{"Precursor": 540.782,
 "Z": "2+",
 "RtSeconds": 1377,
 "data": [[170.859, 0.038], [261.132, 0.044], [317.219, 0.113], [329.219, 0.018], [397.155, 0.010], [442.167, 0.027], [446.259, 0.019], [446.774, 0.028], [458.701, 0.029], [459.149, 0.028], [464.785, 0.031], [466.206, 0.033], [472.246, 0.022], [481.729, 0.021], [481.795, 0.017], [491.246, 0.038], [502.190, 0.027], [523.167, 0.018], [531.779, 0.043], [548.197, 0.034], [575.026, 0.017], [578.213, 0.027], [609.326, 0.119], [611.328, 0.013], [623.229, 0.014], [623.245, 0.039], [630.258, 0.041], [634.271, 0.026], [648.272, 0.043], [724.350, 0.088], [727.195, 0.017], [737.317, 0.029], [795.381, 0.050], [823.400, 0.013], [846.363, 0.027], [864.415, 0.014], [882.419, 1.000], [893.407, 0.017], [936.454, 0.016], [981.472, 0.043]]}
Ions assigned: 317.219 -> y3 | 446.259 -> y4 | 609.326 -> y5 | 724.350 -> y6 | 795.381 -> y7 | 882.419 -> y8 | 981.472 -> y9 | 491.246 -> y9++ | 472.246 -> b5 | 864.415 -> y8-H2O | 531.779 -> p-H2O++
Best match: VVSADYQ[+0.9840]GLK (0.99)
PTMs: deamidation on Q7 | Elemental formula: C48H77N11O17 | Bond coverage: 7 of 9 | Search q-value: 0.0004 | From protein: aminomethyltransferase (gcvT, A0A0H3CD57) | Residues: 79-88

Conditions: The sample material stems from Caulobacter vibrioides NA1000. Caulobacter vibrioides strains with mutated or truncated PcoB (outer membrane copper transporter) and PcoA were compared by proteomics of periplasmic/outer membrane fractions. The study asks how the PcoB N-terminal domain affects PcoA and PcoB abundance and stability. The proteins were cleaved with trypsin. The data come from timsTOF Pro.